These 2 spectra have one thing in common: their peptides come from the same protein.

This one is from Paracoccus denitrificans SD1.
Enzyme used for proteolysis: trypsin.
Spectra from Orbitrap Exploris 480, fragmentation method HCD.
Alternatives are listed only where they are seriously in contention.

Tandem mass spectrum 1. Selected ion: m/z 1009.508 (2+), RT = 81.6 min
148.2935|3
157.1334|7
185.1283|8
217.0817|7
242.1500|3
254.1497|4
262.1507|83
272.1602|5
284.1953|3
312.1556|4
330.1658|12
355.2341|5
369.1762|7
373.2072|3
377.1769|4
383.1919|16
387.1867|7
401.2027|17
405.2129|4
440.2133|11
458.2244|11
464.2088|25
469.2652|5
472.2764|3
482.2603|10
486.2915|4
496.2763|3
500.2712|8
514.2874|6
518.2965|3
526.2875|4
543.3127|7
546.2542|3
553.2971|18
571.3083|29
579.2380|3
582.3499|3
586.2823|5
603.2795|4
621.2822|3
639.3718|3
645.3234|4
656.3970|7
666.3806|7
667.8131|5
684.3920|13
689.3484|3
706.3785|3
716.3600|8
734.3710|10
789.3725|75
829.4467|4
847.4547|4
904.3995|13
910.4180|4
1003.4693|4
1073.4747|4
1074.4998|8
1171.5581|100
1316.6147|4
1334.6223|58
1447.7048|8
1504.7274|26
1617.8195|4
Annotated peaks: 157.1334 (a2), 185.1283 (b2), 217.0817 (SE internal), 254.1497 (b3-H2O), 262.1507 (y2), 272.1602 (b3), 284.1953 (LGI internal), 312.1556 (VDP internal), 330.1658 (ISE internal), 373.2072 (a4), 377.1769 (y3), 383.1919 (b4-H2O), 387.1867 (SELG internal), 401.2027 (b4), 464.2088 (y4), 486.2915 (a5), 496.2763 (b5-H2O), 514.2874 (b5), 543.3127 (a6), 553.2971 (b6-H2O), 571.3083 (b6), 579.2380 (y5), 586.2823 (y11++), 656.3970 (a7), 666.3806 (b7-H2O), 667.8131 (y12++), 684.3920 (b7), 789.3725 (y7), 829.4467 (b8-H2O), 847.4547 (b8), 904.3995 (y8), 1003.4693 (y9), 1074.4998 (y10), 1171.5581 (y11), 1316.6147 (y12-H2O), 1334.6223 (y12), 1447.7048 (y13), 1504.7274 (y14), 1617.8195 (y15)
Best candidate: AISELGIYPAVDPLDSN(+0.98)SR (confidence 99%)

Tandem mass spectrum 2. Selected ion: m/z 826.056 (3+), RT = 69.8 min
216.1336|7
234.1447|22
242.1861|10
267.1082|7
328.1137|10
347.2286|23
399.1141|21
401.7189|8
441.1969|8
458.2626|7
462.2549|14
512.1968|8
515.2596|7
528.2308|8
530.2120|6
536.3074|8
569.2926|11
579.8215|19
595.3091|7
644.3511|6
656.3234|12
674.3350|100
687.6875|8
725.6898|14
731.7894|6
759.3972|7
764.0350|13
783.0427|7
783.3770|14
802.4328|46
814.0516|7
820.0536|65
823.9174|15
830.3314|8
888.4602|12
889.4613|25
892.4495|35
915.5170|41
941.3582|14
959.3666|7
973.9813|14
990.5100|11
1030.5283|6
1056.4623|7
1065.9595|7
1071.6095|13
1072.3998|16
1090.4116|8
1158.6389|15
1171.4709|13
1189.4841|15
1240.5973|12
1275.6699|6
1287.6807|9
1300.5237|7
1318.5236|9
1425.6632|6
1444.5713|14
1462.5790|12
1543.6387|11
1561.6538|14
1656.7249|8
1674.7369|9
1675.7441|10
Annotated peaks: 216.1336 (y2-H2O), 234.1447 (y2), 242.1861 (IK internal), 267.1082 (HE internal), 328.1137 (PDD internal), 347.2286 (y3), 399.1141 (b4-H2O), 401.7189 (y7++), 441.1969 (PDDL internal), 458.2626 (y8++), 462.2549 (y4), 512.1968 (b5-H2O), 528.2308 (PDDLS internal), 530.2120 (b5), 536.3074 (y10++), 579.8215 (y11++), 644.3511 (y12++), 656.3234 (y6-H2O), 674.3350 (y6), 725.6898 (y19+++), 731.7894 (b13++), 759.3972 (y14++), 764.0350 (y20+++), 783.0427 (y21+++), 783.3770 (y21+++ M+1), 802.4328 (y7), 820.0536 (precursor-H2O+++), 823.9174 (y15++), 830.3314 (b7), 892.4495 (y16++), 915.5170 (y8), 941.3582 (b8-H2O), 959.3666 (b8), 973.9813 (y17++), 1030.5283 (y18++), 1056.4623 (b19-H2O++), 1071.6095 (y10), 1072.3998 (b9-H2O), 1090.4116 (b9), 1158.6389 (y11), 1171.4709 (b10-H2O), 1189.4841 (b10), 1287.6807 (y12), 1300.5237 (b11-H2O), 1318.5236 (b11), 1444.5713 (b13-H2O), 1462.5790 (b13), 1543.6387 (b14-H2O), 1561.6538 (b14), 1656.7249 (b15-H2O), 1674.7369 (b15), 1675.7441 (b15 M+1)
Best candidate: EGN(+0.98)DLYHEMVESGVIKPDDLSK (confidence 95%)

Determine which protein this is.
ATP synthase subunit beta (atpD, A1B8P0).

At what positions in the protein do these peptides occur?
EGNDLYHEMVESGVIKPDDLSK (187-208), AISELGIYPAVDPLDSNSR (334-352).

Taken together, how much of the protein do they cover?
9% of the sequence (41 out of 474 residues).